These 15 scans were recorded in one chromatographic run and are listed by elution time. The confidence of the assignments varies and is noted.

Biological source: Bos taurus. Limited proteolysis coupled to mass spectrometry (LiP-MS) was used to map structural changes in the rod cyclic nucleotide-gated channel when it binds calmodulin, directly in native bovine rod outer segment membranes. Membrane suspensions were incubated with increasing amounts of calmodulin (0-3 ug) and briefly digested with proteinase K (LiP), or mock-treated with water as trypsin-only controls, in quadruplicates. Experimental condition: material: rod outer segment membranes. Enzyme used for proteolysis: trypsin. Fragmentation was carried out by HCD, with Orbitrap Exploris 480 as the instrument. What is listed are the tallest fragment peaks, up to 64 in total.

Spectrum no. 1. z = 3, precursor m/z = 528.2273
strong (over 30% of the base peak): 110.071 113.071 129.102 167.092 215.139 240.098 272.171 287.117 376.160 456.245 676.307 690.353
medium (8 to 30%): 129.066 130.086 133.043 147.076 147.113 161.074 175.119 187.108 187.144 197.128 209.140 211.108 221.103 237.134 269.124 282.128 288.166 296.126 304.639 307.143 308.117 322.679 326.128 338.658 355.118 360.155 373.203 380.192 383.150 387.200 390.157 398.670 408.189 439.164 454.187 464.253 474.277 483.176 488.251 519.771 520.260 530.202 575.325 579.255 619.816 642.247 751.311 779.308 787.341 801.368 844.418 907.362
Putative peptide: GMH(+57.02)VC(+57.02)HQPGNTC(+57.02)K, speculative or (+57.02)-GMHVC(+57.02)HQPGNTC(+57.02)K, speculative or GMHVC(+57.02)H(+57.02)QPGNTC(+57.02)K, speculative
Localization is not certain.
Annotation (top candidate): 147.113 -> y1+, 307.143 -> y2+, 408.189 -> y3+, 579.255 -> y5+, 676.307 -> y6+, 338.658 -> y6++, 383.150 -> b3+, 642.247 -> b5+, 779.308 -> b6+, 390.157 -> b6++, 907.362 -> b7+, 454.187 -> b7++, 129.102 -> y1-H2O+, 130.086 -> y1-NH3+, 787.341 -> y7-NH3+, 161.074 -> a2+, 751.311 -> a6+, 269.124 -> int PGN, 530.202 -> int PGNTC(+57.02), 110.071 -> H immonium, 133.043 -> C(cam) immonium

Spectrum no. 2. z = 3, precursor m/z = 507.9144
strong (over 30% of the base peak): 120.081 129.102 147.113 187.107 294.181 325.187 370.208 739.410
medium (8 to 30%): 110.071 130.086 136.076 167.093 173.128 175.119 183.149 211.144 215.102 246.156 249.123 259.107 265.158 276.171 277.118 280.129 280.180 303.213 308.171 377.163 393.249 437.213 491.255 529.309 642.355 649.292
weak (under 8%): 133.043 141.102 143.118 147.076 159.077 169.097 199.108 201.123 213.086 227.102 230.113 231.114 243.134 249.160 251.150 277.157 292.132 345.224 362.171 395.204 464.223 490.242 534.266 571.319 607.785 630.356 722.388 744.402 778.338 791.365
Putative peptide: H(+57.02)LPEDENTPEKR, tentative or (+57.02)-HLPEDENTPEKR, speculative
Localization is not certain.
Annotation (top candidate): 175.119 -> y1+, 303.213 -> y2+, 529.309 -> y4+, 265.158 -> y4++, 630.356 -> y5+, 744.402 -> y6+, 607.785 -> y10++, 308.171 -> b2+, 534.266 -> b4+, 649.292 -> b5+, 778.338 -> b6+, 167.093 -> a1+, 280.180 -> a2+, 110.071 -> H immonium

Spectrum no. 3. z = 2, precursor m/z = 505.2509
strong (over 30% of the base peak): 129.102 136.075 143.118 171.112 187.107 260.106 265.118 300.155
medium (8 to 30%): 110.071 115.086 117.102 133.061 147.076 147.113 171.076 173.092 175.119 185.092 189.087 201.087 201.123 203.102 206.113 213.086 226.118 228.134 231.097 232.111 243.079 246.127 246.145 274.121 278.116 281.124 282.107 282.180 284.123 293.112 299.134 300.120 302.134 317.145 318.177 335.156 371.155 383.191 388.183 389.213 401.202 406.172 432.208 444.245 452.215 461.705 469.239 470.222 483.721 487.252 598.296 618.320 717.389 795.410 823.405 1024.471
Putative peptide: YEVTQANGK, fair
Annotation: 147.113 -> y1+, 318.177 -> y3+, 389.213 -> y4+, 618.320 -> y6+, 717.389 -> y7+, 293.112 -> b2+, 129.102 -> y1-H2O+, 187.107 -> y2-NH3+, 265.118 -> a2+, 136.075 -> Y immonium

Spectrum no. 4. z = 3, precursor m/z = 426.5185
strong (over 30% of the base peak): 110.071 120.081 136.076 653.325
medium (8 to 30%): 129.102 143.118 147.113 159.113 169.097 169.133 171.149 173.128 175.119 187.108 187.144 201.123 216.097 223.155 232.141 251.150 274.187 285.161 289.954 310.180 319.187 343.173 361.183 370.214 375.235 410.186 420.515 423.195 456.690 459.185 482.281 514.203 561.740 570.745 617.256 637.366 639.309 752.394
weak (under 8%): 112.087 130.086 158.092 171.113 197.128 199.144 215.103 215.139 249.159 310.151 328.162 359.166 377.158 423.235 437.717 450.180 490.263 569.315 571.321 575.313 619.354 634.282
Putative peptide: HIDLVEGDEGR + a calcium ion in place of two protons (+37.947 Da) (site open), good
Annotation: 175.119 -> y1+, 232.141 -> y2+, 361.183 -> y3+, 456.690 -> y8++, 514.203 -> y9++, 570.745 -> y10++, 251.150 -> b2+, 459.185 -> b8++, 158.092 -> y1-NH3+, 343.173 -> y3-H2O+, 561.740 -> y10-H2O++, 450.180 -> b8-H2O++, 223.155 -> a2+, 420.515 -> precursor-H2O+++, 110.071 -> H immonium, 112.087 -> R-NH3 immonium

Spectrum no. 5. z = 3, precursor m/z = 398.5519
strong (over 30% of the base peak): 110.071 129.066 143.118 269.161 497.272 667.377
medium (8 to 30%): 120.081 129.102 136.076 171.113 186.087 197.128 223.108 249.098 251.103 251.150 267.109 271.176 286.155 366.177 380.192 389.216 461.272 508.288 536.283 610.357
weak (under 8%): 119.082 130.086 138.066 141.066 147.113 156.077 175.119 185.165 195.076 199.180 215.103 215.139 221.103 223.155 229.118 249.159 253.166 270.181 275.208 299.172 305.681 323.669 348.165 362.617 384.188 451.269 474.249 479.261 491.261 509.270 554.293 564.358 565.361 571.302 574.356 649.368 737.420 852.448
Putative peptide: EIVDYIADKK, good
Annotation: 147.113 -> y1+, 275.208 -> y2+, 461.272 -> y4+, 574.356 -> y5+, 737.420 -> y6+, 852.448 -> y7+, 129.102 -> y1-H2O+, 130.086 -> y1-NH3+, 215.139 -> a2+, 136.076 -> Y immonium

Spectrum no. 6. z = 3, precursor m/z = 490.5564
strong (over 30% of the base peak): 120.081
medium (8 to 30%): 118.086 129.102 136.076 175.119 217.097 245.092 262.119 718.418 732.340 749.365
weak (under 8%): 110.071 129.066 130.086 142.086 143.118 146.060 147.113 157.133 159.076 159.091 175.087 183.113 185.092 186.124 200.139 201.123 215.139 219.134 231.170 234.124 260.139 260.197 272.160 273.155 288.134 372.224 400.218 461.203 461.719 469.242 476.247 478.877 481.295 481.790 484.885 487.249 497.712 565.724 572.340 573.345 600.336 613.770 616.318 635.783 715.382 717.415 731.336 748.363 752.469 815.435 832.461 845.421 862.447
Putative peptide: not identified

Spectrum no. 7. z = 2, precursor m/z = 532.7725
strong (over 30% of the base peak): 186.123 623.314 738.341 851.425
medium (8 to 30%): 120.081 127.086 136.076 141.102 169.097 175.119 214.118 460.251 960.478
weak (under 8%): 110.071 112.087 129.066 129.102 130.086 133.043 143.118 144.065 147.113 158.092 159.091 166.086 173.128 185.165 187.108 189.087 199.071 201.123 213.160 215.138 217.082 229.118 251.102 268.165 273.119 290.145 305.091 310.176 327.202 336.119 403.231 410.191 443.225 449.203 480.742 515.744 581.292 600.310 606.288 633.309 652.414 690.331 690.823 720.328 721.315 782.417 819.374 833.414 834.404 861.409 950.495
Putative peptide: NVLDYGLDR, firm
Annotation: 175.119 -> y1+, 290.145 -> y2+, 403.231 -> y3+, 460.251 -> y4+, 623.314 -> y5+, 738.341 -> y6+, 851.425 -> y7+, 950.495 -> y8+, 214.118 -> b2+, 327.202 -> b3+, 158.092 -> y1-NH3+, 273.119 -> y2-NH3+, 443.225 -> y4-NH3+, 606.288 -> y5-NH3+, 720.328 -> y6-H2O+, 721.315 -> y6-NH3+, 833.414 -> y7-H2O+, 834.404 -> y7-NH3+, 310.176 -> b3-NH3+, 186.123 -> a2+, 185.165 -> int VL-CO, 201.123 -> int LD-CO, 213.160 -> int VL, 229.118 -> int LD, 336.119 -> int DYG, 449.203 -> int LDYG, 112.087 -> R-NH3 immonium, 136.076 -> Y immonium

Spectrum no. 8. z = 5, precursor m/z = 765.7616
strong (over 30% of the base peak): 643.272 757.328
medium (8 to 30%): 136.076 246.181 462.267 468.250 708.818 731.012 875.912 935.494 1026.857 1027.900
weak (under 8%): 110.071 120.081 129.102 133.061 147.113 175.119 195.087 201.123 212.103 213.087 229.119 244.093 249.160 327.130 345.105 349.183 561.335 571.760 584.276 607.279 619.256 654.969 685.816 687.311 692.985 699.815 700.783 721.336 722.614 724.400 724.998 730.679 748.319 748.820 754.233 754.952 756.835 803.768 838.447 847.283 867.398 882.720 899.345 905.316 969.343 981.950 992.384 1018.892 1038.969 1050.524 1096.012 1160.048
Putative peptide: HGGYKPTDEH(+57.02)KTDLNPDNLQGGDDLDPNYVLSSR, speculative or (+57.02)-HGGYKPTDEHKTDLNPDNLQGGDDLDPNYVLSSR, speculative or H(+57.02)GGYKPTDEHKTDLNPDNLQGGDDLDPNYVLSSR, speculative
Localization is not certain.
Annotation (top candidate): 175.119 -> y1+, 349.183 -> y3+, 462.267 -> y4+, 561.335 -> y5+, 724.400 -> y6+, 838.447 -> y7+, 935.494 -> y8+, 468.250 -> y8++, 1050.524 -> y9+, 195.087 -> b2+, 875.912 -> b15++, 584.276 -> b15+++, 981.950 -> b17++, 654.969 -> b17+++, 1038.969 -> b18++, 692.985 -> b18+++, 730.679 -> b19+++, 867.398 -> b15-NH3++, 327.130 -> int NPD, 345.105 -> int GGDD, 110.071 -> H immonium, 136.076 -> Y immonium, 731.012 -> b19+++ isotope

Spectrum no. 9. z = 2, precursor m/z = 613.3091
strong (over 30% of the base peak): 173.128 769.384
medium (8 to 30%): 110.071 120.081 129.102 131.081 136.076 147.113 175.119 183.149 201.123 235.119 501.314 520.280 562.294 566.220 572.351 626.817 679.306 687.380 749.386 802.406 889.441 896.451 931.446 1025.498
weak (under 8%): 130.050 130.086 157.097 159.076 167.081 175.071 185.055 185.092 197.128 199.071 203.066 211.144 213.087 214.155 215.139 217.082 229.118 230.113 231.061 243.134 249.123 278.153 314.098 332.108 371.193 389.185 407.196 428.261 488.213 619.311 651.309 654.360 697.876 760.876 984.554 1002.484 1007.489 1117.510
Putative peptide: SIEFTQIEMK, firm
Annotation: 147.113 -> y1+, 278.153 -> y2+, 407.196 -> y3+, 520.280 -> y4+, 749.386 -> y6+, 896.451 -> y7+, 1025.498 -> y8+, 201.123 -> b2+, 129.102 -> y1-H2O+, 130.086 -> y1-NH3+, 389.185 -> y3-H2O+, 1007.489 -> y8-H2O+, 931.446 -> b8-NH3+, 173.128 -> a2+, 215.139 -> int IE-CO, 230.113 -> int TQ, 243.134 -> int IE, 249.123 -> int FT, 371.193 -> int QIE, 120.081 -> F immonium

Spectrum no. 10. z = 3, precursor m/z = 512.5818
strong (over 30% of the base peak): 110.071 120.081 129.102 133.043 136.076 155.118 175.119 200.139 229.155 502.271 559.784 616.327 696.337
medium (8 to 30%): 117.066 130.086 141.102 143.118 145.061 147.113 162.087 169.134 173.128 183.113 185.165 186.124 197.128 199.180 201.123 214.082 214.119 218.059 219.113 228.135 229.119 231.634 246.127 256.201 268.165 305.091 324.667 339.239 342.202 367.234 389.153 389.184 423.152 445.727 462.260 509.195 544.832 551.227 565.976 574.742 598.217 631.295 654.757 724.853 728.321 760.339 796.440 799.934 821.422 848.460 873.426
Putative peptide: SGC(+57.02)LDLLEADMRR, firm
Annotation: 175.119 -> y1+, 462.260 -> y3+, 231.634 -> y3++, 324.667 -> y5++, 389.184 -> y6++, 445.727 -> y7++, 502.271 -> y8++, 559.784 -> y9++, 616.327 -> y10++, 696.337 -> y11++, 724.853 -> y12++, 145.061 -> b2+, 305.091 -> b3+, 631.295 -> y5-NH3+, 760.339 -> y6-NH3+, 873.426 -> y7-NH3+, 117.066 -> a2+, 342.202 -> int LDL, 133.043 -> C(cam) immonium

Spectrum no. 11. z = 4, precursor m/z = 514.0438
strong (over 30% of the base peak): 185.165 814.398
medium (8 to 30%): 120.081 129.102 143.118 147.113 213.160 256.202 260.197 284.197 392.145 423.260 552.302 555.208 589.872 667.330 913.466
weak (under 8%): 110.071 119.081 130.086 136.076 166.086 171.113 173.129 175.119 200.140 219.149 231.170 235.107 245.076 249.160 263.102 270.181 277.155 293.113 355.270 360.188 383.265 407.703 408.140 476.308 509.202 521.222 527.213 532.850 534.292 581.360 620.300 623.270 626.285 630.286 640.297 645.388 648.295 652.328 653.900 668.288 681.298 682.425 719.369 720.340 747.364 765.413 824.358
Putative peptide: SDRTSTVQNLLRPPIISR, good
Annotation: 175.119 -> y1+, 682.425 -> y6+, 476.308 -> y8++, 532.850 -> y9++, 589.872 -> y10++, 653.900 -> y11++, 648.295 -> b6+, 747.364 -> b7+, 581.360 -> y10-NH3++, 645.388 -> y11-NH3++, 630.286 -> b6-H2O+, 620.300 -> a6+, 719.369 -> a7+

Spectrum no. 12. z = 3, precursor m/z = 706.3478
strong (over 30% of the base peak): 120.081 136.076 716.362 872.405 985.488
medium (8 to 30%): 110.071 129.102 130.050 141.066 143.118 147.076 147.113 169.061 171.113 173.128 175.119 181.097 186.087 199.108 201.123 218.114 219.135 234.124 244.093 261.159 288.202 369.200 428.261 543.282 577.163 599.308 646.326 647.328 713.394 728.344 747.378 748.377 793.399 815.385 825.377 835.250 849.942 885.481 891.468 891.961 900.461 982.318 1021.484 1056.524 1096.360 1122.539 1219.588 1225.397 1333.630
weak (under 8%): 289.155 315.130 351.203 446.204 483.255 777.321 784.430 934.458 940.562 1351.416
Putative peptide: AVPTVNAMNYALGSEMVH(+57.02)R, good
Annotation: 175.119 -> y1+, 369.200 -> y2+, 599.308 -> y4+, 728.344 -> y5+, 815.385 -> y6+, 872.405 -> y7+, 985.488 -> y8+, 1056.524 -> y9+, 1219.588 -> y10+, 1333.630 -> y11+, 825.377 -> y14++, 171.113 -> b2+, 351.203 -> b4-H2O+, 143.118 -> a2+, 483.255 -> int PTVNA, 110.071 -> H immonium, 136.076 -> Y immonium

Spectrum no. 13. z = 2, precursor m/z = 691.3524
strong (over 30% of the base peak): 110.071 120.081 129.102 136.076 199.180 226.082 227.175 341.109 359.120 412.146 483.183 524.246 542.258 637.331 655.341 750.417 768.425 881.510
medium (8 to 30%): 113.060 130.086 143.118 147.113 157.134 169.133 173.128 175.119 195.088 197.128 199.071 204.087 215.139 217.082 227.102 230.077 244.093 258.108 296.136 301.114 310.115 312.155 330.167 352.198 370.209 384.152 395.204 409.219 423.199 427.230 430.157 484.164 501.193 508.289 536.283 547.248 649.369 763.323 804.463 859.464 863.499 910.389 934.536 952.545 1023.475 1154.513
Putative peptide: ENDAALIIDGHTL, firm
Annotation: 370.209 -> y3+, 427.230 -> y4+, 542.258 -> y5+, 655.341 -> y6+, 768.425 -> y7+, 881.510 -> y8+, 952.545 -> y9+, 244.093 -> b2+, 359.120 -> b3+, 430.157 -> b4+, 501.193 -> b5+, 215.139 -> y2-H2O+, 352.198 -> y3-H2O+, 409.219 -> y4-H2O+, 524.246 -> y5-H2O+, 637.331 -> y6-H2O+, 750.417 -> y7-H2O+, 863.499 -> y8-H2O+, 934.536 -> y9-H2O+, 226.082 -> b2-H2O+, 341.109 -> b3-H2O+, 412.146 -> b4-H2O+, 483.183 -> b5-H2O+, 484.164 -> b5-NH3+, 195.088 -> int GH, 199.180 -> int LI-CO, 227.175 -> int LI, 230.077 -> int ND, 258.108 -> int DAA, 296.136 -> int GHT, 301.114 -> int NDA, 310.115 -> int DGH, 423.199 -> int IDGH, 110.071 -> H immonium

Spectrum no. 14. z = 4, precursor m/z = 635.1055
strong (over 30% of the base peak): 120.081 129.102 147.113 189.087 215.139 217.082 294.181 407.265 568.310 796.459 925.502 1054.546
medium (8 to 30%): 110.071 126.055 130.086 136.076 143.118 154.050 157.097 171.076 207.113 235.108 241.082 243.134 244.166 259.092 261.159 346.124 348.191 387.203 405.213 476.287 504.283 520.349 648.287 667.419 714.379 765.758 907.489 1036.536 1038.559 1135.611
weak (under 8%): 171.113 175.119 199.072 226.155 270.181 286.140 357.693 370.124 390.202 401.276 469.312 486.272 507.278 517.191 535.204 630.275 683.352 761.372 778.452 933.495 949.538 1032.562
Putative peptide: IEGLDIHFIHVKPPNLPSGQTPK, good
Annotation: 147.113 -> y1+, 244.166 -> y2+, 714.379 -> y7+, 357.693 -> y7++, 1135.611 -> y11+, 568.310 -> y11++, 765.758 -> y21+++, 243.134 -> b2+, 1038.559 -> b9+, 129.102 -> y1-H2O+, 130.086 -> y1-NH3+, 226.155 -> y2-H2O+, 215.139 -> a2+, 286.140 -> int GLD, 110.071 -> H immonium, 120.081 -> F immonium

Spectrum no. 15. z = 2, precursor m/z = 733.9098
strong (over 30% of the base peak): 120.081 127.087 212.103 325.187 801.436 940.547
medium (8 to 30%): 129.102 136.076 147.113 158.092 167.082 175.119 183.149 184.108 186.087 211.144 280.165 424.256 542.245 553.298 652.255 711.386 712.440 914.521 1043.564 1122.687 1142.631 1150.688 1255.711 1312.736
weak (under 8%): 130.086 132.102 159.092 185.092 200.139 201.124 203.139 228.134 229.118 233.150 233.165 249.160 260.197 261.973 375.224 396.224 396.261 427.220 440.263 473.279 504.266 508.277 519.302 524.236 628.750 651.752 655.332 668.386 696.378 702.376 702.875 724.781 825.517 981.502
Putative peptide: (+57.02)-PGIVELPSLEDLK, good
Annotation: 147.113 -> y1+, 260.197 -> y2+, 375.224 -> y3+, 504.266 -> y4+, 801.436 -> y7+, 914.521 -> y8+, 1043.564 -> y9+, 1142.631 -> y10+, 1255.711 -> y11+, 1312.736 -> y12+, 212.103 -> b2+, 325.187 -> b3+, 424.256 -> b4+, 553.298 -> b5+, 129.102 -> y1-H2O+, 130.086 -> y1-NH3+, 127.087 -> a1+, 184.108 -> a2+, 396.261 -> a4+, 167.082 -> int PS-H2O, 183.149 -> int LP-CO, 185.092 -> int PS, 201.124 -> int SL, 211.144 -> int LP, 229.118 -> int VE, 427.220 -> int ELPS, 542.245 -> int PSLED, 655.332 -> int PSLEDL